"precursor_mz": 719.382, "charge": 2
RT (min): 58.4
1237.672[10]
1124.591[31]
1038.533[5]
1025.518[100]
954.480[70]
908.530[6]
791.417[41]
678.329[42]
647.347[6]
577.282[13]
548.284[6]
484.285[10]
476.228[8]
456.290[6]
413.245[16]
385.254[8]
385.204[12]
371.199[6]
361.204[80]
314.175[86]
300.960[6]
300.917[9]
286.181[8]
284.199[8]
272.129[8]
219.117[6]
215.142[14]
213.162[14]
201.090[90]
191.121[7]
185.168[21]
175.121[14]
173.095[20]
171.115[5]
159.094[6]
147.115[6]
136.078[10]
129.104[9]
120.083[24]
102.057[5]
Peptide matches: {"AELVAYLTTDWR": "confident"}
Modifications: none
Molecular formula: C66H100N16O20
Calculated monoisotopic mass: 1436.7300 Da
Cleavages seen: 10 of 11
Organism: Brochothrix thermosphacta
Measured neutral mass: 1436.749 Da
Residues the ladder does not order: A1-E2
Assignments:
1237.672[10] = y10
1124.591[31] = y9
1038.533[5] = ?
1025.518[100] = y8
954.480[70] = y7
908.530[6] = ?
791.417[41] = y6
678.329[42] = y5
647.347[6] = b6
577.282[13] = y4
548.284[6] = ?
484.285[10] = b5
476.228[8] = y3
456.290[6] = a5
413.245[16] = b4
385.254[8] = ?
385.204[12] = ?
371.199[6] = ?
361.204[80] = y2
314.175[86] = b3
300.960[6] = ?
300.917[9] = ?
286.181[8] = a3
284.199[8] = internal-LVA
272.129[8] = ?
219.117[6] = ?
215.142[14] = internal-LT
213.162[14] = internal-LV
201.090[90] = b2
191.121[7] = ?
185.168[21] = internal-LV-CO
175.121[14] = y1
173.095[20] = a2
171.115[5] = internal-VA
159.094[6] = immonium W
147.115[6] = ?
136.078[10] = immonium Y
129.104[9] = ?
120.083[24] = ?
102.057[5] = immonium E

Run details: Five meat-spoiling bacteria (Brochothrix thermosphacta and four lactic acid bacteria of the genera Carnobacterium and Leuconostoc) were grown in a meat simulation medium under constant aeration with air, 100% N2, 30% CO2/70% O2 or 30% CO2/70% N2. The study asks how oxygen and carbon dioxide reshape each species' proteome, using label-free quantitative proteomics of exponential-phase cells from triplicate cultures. Sample conditions: material: bacterial cells; medium: meat simulation medium; time: exponential growth phase. Digestion of the proteins employed trypsin. Mass spectrometer: Q Exactive HF-X. Fragmentation method: HCD.